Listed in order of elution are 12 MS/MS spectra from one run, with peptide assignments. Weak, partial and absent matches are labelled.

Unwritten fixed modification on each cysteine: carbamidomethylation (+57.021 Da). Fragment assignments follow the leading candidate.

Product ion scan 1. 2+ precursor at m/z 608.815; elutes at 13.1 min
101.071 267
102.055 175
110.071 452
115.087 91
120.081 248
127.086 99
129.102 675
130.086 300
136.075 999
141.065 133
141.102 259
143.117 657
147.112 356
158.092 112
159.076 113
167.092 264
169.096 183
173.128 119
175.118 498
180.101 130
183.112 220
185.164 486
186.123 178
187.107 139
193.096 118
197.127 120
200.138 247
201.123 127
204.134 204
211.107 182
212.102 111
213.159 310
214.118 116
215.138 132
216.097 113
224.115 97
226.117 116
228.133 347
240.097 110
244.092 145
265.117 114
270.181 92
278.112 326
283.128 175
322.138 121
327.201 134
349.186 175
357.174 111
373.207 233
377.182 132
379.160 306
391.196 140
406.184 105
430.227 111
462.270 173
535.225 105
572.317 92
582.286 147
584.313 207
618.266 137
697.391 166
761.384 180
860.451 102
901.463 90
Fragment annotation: 101.071 -> Imm-Q, 102.055 -> Imm-E, 129.102 -> y1-H2O, 130.086 -> y1-NH3, 147.112 -> y1, 200.138 -> a2, 211.107 -> b2-NH3, 228.133 -> b2, 357.174 -> b3, 373.207 -> y3, 761.384 -> y6, 860.451 -> y7
Shortlist:
1. LNEVLM(ox)QPEK, probability 99%
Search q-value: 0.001

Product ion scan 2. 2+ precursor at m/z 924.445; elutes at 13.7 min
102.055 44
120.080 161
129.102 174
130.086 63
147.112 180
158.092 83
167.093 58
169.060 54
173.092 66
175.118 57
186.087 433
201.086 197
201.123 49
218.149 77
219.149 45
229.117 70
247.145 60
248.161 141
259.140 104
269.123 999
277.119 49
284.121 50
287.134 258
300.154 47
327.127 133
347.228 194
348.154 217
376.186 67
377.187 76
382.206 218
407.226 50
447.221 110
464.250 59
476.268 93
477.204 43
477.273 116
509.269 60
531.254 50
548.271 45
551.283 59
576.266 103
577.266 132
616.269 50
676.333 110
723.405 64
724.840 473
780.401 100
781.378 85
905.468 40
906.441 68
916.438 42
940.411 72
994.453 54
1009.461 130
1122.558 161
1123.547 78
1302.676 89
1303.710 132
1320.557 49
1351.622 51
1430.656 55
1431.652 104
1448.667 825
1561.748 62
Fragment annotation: 129.102 -> y1-H2O, 130.086 -> y1-NH3, 147.112 -> y1, 158.092 -> a2, 169.060 -> b2-NH3, 173.092 -> internal AT, 186.087 -> b2, 201.123 -> y2-NH3, 218.149 -> y2, 229.117 -> internal DI, 259.140 -> a3, 269.123 -> b3-H2O, 287.134 -> b3, 327.127 -> internal PGGD, 382.206 -> b4-H2O, 509.269 -> y5, 724.840 -> y15++, 780.401 -> y7, 781.378 -> y16++, 1009.461 -> y10, 1122.558 -> y11, 1351.622 -> y14, 1430.656 -> y15-H2O, 1431.652 -> y15-NH3, 1448.667 -> y15, 1561.748 -> y16
Shortlist:
1. NATLPGGDIGGDRDGYAAK, probability 99%
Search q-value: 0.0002

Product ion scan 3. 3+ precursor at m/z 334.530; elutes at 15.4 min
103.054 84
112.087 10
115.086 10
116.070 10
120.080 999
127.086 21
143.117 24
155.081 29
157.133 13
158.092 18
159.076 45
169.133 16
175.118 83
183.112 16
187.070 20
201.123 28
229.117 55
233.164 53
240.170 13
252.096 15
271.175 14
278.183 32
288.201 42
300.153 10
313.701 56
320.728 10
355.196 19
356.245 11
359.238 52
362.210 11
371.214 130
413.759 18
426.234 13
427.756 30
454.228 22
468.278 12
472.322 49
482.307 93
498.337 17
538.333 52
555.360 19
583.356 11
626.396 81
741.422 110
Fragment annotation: 112.087 -> Imm-R-NH3, 127.086 -> b2-NH3++, 278.183 -> b5++, 313.701 -> b6++, 362.210 -> b7-H2O++, 371.214 -> b7++, 538.333 -> b5-NH3, 555.360 -> b5, 626.396 -> b6, 741.422 -> b7
Shortlist:
1. RIVVSADNK, probability 50%
2. another sequence or form, probability 50%

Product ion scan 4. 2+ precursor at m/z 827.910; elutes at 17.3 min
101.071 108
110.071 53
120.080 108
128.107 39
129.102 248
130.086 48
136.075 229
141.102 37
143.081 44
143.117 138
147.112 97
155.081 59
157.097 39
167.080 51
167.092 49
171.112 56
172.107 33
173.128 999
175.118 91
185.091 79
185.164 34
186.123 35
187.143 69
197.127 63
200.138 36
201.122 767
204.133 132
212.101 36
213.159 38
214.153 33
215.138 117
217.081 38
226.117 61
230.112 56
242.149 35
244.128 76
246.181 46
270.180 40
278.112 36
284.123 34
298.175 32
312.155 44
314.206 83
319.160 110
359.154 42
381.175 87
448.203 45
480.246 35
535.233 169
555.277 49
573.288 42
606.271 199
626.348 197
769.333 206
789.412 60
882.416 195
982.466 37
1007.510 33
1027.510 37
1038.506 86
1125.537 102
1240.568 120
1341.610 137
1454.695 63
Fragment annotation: 129.102 -> y1-H2O, 130.086 -> y1-NH3, 136.075 -> Imm-Y, 147.112 -> y1, 157.097 -> internal GV, 173.128 -> a2, 185.164 -> internal VL-CO, 186.123 -> y2-H2O, 187.143 -> internal LT-CO, 197.127 -> internal LT-H2O, 201.122 -> b2, 204.133 -> y2, 213.159 -> internal VL, 215.138 -> internal LT, 217.081 -> internal TD, 226.117 -> internal SGV-H2O, 244.128 -> internal SGV, 270.180 -> internal GVL, 314.206 -> b3, 319.160 -> y3, 359.154 -> internal DSGV, 448.203 -> y4, 535.233 -> y5, 606.271 -> y6, 769.333 -> y7, 882.416 -> y8, 1038.506 -> y10, 1125.537 -> y11, 1240.568 -> y12, 1341.610 -> y13, 1454.695 -> y14
Shortlist:
1. TVLTDSGVLYASEDGK, probability 99%
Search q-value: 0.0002

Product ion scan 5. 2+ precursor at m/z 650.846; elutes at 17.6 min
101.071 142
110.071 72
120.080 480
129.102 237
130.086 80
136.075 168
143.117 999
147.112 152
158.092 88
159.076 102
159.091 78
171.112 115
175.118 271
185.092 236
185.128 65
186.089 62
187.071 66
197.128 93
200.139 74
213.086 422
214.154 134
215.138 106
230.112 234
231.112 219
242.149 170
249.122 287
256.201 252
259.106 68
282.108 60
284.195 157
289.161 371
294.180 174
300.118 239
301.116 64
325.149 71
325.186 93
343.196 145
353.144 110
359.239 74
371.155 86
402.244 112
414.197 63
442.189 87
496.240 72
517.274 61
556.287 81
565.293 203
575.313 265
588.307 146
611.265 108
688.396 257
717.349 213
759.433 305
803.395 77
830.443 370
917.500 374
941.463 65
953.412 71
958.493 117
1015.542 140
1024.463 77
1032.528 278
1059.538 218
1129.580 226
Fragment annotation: 101.071 -> a2, 158.092 -> y1-NH3, 175.118 -> y1, 214.154 -> a3, 242.149 -> b3, 289.161 -> y2, 325.186 -> b4-H2O, 343.196 -> b4, 414.197 -> internal ALDN, 517.274 -> y4, 588.307 -> y5, 717.349 -> y6, 941.463 -> y8-NH3, 958.493 -> y8, 1059.538 -> y9
Shortlist:
1. GAITQLEALDNR, probability 99%
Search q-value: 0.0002

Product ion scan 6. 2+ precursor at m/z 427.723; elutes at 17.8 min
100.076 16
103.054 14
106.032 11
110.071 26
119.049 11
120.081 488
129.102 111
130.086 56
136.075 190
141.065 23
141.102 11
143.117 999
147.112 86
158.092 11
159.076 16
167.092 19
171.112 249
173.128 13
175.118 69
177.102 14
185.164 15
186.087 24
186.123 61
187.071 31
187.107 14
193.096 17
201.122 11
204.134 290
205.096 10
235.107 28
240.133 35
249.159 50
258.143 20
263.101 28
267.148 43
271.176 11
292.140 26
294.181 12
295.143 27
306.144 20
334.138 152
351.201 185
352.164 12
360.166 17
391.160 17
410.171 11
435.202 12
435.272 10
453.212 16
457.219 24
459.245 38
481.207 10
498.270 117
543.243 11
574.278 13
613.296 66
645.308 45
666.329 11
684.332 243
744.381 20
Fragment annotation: 120.081 -> Imm-F, 129.102 -> y1-H2O, 130.086 -> y1-NH3, 143.117 -> a2, 147.112 -> y1, 159.076 -> internal AD-CO, 171.112 -> b2, 177.102 -> internal FG-CO, 186.123 -> y2-H2O, 187.071 -> internal AD, 187.107 -> y2-NH3, 204.134 -> y2, 205.096 -> internal FG, 235.107 -> internal DF-CO, 263.101 -> internal DF, 267.148 -> internal FF-CO, 295.143 -> internal FF, 334.138 -> internal ADF, 351.201 -> y3, 352.164 -> internal FFG, 410.171 -> internal DFF, 481.207 -> internal ADFF, 498.270 -> y4, 613.296 -> y5, 666.329 -> y6-H2O, 684.332 -> y6
Shortlist:
1. AVADFFGK, probability 99%
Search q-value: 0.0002

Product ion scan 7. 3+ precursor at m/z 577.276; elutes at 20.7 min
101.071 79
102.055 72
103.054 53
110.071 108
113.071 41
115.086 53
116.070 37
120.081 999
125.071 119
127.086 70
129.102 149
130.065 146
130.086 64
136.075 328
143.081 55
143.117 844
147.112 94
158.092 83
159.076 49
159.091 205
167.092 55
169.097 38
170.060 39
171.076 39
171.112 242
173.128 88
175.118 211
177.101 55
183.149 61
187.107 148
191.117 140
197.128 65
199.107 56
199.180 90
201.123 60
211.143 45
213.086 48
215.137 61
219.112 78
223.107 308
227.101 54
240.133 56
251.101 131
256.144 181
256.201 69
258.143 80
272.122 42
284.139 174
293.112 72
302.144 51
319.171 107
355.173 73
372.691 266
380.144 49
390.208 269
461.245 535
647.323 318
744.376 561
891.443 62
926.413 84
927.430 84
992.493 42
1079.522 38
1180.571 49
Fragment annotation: 102.055 -> Imm-E, 115.086 -> internal AA-CO, 120.081 -> Imm-F, 136.075 -> Imm-Y, 143.081 -> internal AA, 143.117 -> a2, 158.092 -> y1-NH3, 159.076 -> internal AS, 159.091 -> Imm-W, 171.112 -> b2, 173.128 -> internal IS-CO, 175.118 -> y1, 201.123 -> internal IS, 223.107 -> internal SY-CO, 240.133 -> b3-H2O, 251.101 -> internal SY, 256.144 -> internal PW-CO, 258.143 -> b3, 284.139 -> internal PW, 293.112 -> internal YE, 302.144 -> y3-NH3, 319.171 -> y3, 355.173 -> internal PWA, 372.691 -> y7++, 380.144 -> internal SYE, 390.208 -> y4, 461.245 -> y5, 647.323 -> y6, 744.376 -> y7, 891.443 -> y8, 992.493 -> y9, 1079.522 -> y10, 1180.571 -> y11
Shortlist:
1. GISYETSTFPWAASGR, probability 99%
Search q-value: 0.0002

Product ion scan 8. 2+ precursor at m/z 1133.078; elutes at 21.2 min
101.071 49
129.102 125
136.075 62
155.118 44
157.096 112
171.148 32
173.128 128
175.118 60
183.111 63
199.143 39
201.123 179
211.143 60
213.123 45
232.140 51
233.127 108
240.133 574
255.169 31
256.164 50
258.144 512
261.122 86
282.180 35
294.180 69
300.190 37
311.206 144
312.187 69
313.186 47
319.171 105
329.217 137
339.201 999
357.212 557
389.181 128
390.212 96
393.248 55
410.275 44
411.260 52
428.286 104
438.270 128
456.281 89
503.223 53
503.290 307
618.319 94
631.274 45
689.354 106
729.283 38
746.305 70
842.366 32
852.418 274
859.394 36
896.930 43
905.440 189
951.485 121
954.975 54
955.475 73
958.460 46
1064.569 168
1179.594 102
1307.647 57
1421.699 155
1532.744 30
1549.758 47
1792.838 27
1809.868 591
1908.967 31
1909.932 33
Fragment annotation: 101.071 -> Imm-Q, 129.102 -> a2, 136.075 -> Imm-Y, 157.096 -> b2, 171.148 -> internal VV-CO, 173.128 -> internal VT-CO, 175.118 -> y1, 183.111 -> internal VT-H2O, 199.143 -> internal VV, 201.123 -> internal VT, 232.140 -> y2, 233.127 -> internal PY-CO, 240.133 -> b3-H2O, 258.144 -> b3, 261.122 -> internal PY, 282.180 -> internal VTV-H2O, 300.190 -> internal VTV, 319.171 -> y3, 329.217 -> a4, 339.201 -> b4-H2O, 357.212 -> b4, 389.181 -> internal PYQ, 390.212 -> y4, 428.286 -> a5, 438.270 -> b5-H2O, 456.281 -> b5, 503.223 -> internal PYQN, 503.290 -> y5, 618.319 -> y6, 689.354 -> y7, 746.305 -> internal PYQNQD, 852.418 -> y8, 896.930 -> y16-NH3++, 905.440 -> y16++, 951.485 -> y9, 954.975 -> y17++, 955.475 -> y17++ iso1, 1064.569 -> y10, 1179.594 -> y11, 1307.647 -> y12, 1421.699 -> y13, 1549.758 -> y14, 1792.838 -> y16-NH3, 1809.868 -> y16
Shortlist:
1. GVTVVPYQNQDLVYADLASGR, probability 99%
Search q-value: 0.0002

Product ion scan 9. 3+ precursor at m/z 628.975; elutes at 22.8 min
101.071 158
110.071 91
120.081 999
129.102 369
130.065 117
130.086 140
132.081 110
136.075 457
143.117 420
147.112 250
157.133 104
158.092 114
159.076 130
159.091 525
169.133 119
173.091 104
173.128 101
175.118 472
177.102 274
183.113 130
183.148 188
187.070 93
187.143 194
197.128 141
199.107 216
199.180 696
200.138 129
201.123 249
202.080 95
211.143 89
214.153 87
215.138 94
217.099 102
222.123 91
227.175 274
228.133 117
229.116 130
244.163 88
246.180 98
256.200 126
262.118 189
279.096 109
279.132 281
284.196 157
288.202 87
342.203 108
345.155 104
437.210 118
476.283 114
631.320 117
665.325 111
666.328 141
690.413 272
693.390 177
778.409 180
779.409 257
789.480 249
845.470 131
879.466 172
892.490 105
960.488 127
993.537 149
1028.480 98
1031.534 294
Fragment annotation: 101.071 -> a2, 120.081 -> Imm-F, 129.102 -> y1-H2O, 130.086 -> y1-NH3, 136.075 -> Imm-Y, 147.112 -> y1, 159.091 -> Imm-W, 173.128 -> y3++, 200.138 -> a3, 228.133 -> b3, 246.180 -> y2, 693.390 -> y6, 879.466 -> y7
Shortlist:
1. AGVTAADYDAAWNSFVVK, probability 90%
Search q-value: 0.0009

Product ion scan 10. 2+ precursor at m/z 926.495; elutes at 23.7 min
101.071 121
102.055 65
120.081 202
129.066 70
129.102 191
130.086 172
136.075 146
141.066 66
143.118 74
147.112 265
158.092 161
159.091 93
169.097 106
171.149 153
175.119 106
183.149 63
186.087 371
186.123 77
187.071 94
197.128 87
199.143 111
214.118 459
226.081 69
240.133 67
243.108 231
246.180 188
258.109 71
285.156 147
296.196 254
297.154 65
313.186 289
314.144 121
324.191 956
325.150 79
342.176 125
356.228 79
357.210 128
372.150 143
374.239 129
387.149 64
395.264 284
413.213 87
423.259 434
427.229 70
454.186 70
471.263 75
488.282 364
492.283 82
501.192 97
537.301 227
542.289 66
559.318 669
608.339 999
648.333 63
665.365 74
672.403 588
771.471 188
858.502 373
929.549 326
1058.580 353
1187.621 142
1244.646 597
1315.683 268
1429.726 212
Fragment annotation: 101.071 -> Imm-Q, 102.055 -> Imm-E, 129.066 -> internal AG, 129.102 -> y1-H2O, 130.086 -> y1-NH3, 147.112 -> y1, 158.092 -> internal NA-CO, 171.149 -> internal VV-CO, 186.087 -> internal NA, 186.123 -> internal VN-CO, 187.071 -> internal GE, 197.128 -> a2, 199.143 -> internal VV, 214.118 -> internal VN, 243.108 -> internal NQ, 246.180 -> y2, 258.109 -> internal AGE, 285.156 -> internal VNA, 296.196 -> a3, 313.186 -> internal VVN, 314.144 -> internal ANQ, 324.191 -> b3, 342.176 -> internal NQV, 356.228 -> y3-H2O, 357.210 -> y3-NH3, 372.150 -> internal NAGE, 374.239 -> y3, 387.149 -> internal AGEE, 395.264 -> a4, 413.213 -> internal ANQV, 423.259 -> b4, 427.229 -> internal IANQ, 488.282 -> y4, 537.301 -> b5, 542.289 -> y5-NH3, 559.318 -> y5, 608.339 -> b6, 648.333 -> b7-NH3, 665.365 -> b7, 672.403 -> y6, 771.471 -> y7, 858.502 -> y8, 1058.580 -> y10, 1187.621 -> y11, 1244.646 -> y12, 1315.683 -> y13, 1429.726 -> y14
Shortlist:
1. (pyro)-QIVVNAGEEASVIANQVK, probability 99%
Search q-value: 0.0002

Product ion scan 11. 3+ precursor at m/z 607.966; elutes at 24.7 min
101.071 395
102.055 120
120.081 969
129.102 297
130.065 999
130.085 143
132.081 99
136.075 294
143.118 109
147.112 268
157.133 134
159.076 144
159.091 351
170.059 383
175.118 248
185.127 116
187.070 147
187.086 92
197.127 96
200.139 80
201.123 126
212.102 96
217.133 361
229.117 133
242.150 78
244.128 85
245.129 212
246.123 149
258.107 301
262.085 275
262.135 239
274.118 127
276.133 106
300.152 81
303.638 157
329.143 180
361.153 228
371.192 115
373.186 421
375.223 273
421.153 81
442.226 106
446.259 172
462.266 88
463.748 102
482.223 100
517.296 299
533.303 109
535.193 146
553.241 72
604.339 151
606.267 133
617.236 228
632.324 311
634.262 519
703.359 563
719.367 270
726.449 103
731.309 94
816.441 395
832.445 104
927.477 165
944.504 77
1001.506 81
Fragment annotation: 101.071 -> Imm-Q, 120.081 -> Imm-F, 129.102 -> y1-H2O, 130.085 -> y1-NH3, 147.112 -> y1, 157.133 -> internal LA-CO, 159.076 -> internal AD-CO, 159.091 -> Imm-W, 185.127 -> internal LA, 187.070 -> internal AD, 197.127 -> internal VP, 201.123 -> internal LD-CO, 217.133 -> internal PF-CO, 229.117 -> internal LD, 242.150 -> internal QL, 244.128 -> y2-H2O, 245.129 -> internal PF, 246.123 -> a2, 258.107 -> internal ADA, 262.085 -> internal M(ox)N, 262.135 -> y2, 274.118 -> b2, 276.133 -> internal FQ, 300.152 -> internal LAD, 329.143 -> internal ADAA, 361.153 -> internal M(ox)NV, 371.192 -> internal LADA, 373.186 -> internal PFQ, 375.223 -> y3, 421.153 -> b3, 446.259 -> y4, 463.748 -> y9-H2O++, 517.296 -> y5, 535.193 -> b4, 606.267 -> a5, 617.236 -> b5-NH3, 632.324 -> y6, 634.262 -> b5, 703.359 -> y7, 731.309 -> b6, 816.441 -> y8, 927.477 -> y9-NH3, 944.504 -> y9
Shortlist:
1. SWM(ox)NVPFQLADAALDK, probability 99%
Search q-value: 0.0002

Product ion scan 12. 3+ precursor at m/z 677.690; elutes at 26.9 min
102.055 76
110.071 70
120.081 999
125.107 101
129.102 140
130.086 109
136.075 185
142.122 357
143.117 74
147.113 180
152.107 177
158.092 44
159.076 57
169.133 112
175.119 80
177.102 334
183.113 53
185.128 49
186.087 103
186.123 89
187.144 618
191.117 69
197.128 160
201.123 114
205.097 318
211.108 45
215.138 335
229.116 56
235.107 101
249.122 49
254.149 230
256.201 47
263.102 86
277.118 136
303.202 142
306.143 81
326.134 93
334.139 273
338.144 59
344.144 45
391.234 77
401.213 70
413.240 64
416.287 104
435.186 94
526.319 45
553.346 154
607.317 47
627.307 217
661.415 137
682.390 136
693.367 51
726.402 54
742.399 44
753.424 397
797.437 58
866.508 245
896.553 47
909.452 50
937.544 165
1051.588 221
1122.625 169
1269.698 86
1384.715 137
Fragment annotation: 102.055 -> Imm-E, 110.071 -> Imm-H, 120.081 -> Imm-F, 129.102 -> y1-H2O, 130.086 -> y1-NH3, 147.113 -> y1, 152.107 -> y3++, 158.092 -> internal AN-CO, 159.076 -> internal TG, 177.102 -> internal GF-CO, 185.128 -> internal AL, 186.087 -> internal AN, 187.144 -> a2, 197.128 -> b2-H2O, 201.123 -> internal EV-CO, 205.097 -> internal GF, 211.108 -> internal EV-H2O, 215.138 -> b2, 229.116 -> internal EV, 235.107 -> internal DF-CO, 249.122 -> internal FE-CO, 254.149 -> b3-H2O, 263.102 -> internal DF, 277.118 -> internal FE, 303.202 -> y3, 306.143 -> internal TGF, 326.134 -> internal EVD-H2O, 334.139 -> internal GFE, 338.144 -> internal AEH, 344.144 -> internal EVD, 401.213 -> b4-H2O, 416.287 -> y4, 435.186 -> internal TGFE, 553.346 -> y5, 682.390 -> y6, 742.399 -> y14++, 753.424 -> y7, 866.508 -> y8, 937.544 -> y9, 1051.588 -> y10, 1122.625 -> y11, 1269.698 -> y12, 1384.715 -> y13
Shortlist:
1. LTGFEVDFANALAEHLGVK, probability 99%
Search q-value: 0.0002

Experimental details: Digested with trypsin. The instrument was Q Exactive HF, and the fragmentation method was HCD.